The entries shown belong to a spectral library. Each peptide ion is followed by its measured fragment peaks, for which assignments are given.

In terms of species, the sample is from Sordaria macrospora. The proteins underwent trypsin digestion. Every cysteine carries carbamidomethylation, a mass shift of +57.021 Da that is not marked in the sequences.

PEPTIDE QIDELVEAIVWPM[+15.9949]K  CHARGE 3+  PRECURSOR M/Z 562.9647
120.080 <3.7>
126.446 <1.4>
126.465 <1.8>
126.486 <2.3>
127.087 <2.8>
129.065 <1.6>
129.102 <2.2> = y1-H2O
130.085 <1.1> = y1-NH3
130.641 <1.2>
147.113 <5.0> = y1
157.133 <5.5> = int. AI-CO
159.091 <14.5> = immonium W
173.092 <1.5> = int. EA-CO
181.097 <1.3>
185.128 <2.1> = int. AI
185.165 <7.0> = int. LV-CO
187.087 <1.2>
190.053 <1.2>
197.129 <5.2>
198.707 <1.5>
199.108 <1.4>
201.087 <2.6> = int. EA
213.160 <2.5> = int. LV
225.124 <1.6> = b2-NH3
229.118 <6.1> = int. ID
242.149 <2.4> = b2
245.076 <8.5> = int. DE
245.097 <5.5>
258.160 <1.7> = int. VW-CO
276.137 <1.8> = y2-H2O
284.137 <1.4> = int. WP
286.153 <2.4> = int. VW
294.149 <9.5> = y2
300.157 <1.7> = int. VEA
301.799 <14.3>
301.843 <2.3>
314.167 <1.2>
327.202 <25.0> = y3-CH4SO
339.168 <2.0> = b3-H2O
340.150 <2.4> = b3-NH3
349.692 <1.7>
350.148 <2.0>
357.176 <2.7> = b3
358.160 <13.2> = int. IDE
359.447 <1.4>
373.190 <3.2> = y3-H2O
391.201 <100.0> = y3
427.303 <5.4>
457.225 <2.2> = int. DELV
468.206 <5.2> = b4-H2O
469.195 <7.4> = b4-NH3
471.241 <3.1> = int. IDEL
486.218 <13.9> = b4
513.280 <9.8> = y4-CH4SO
559.264 <2.4> = y4-H2O
571.311 <2.7> = a5
577.280 <36.6> = y4
581.291 <10.9> = b5-H2O
582.280 <9.2> = b5-NH3
599.303 <22.0> = b5
612.350 <4.8> = y5-CH4SO
676.344 <23.3> = y5
681.348 <6.3> = b6-NH3
698.366 <10.1> = b6
701.301 <2.9>
725.430 <4.0> = y6-CH4SO
786.360 <2.0>
789.430 <4.0> = y6
796.472 <3.5> = y7-CH4SO
809.399 <5.6> = b7-H2O
827.402 <3.0> = b7
828.416 <3.8>
860.464 <8.6> = y7
880.434 <5.1> = b8-H2O
898.439 <11.4> = b8
925.504 <2.0>
989.512 <2.7> = y8
Assignment confidence: confident, 99%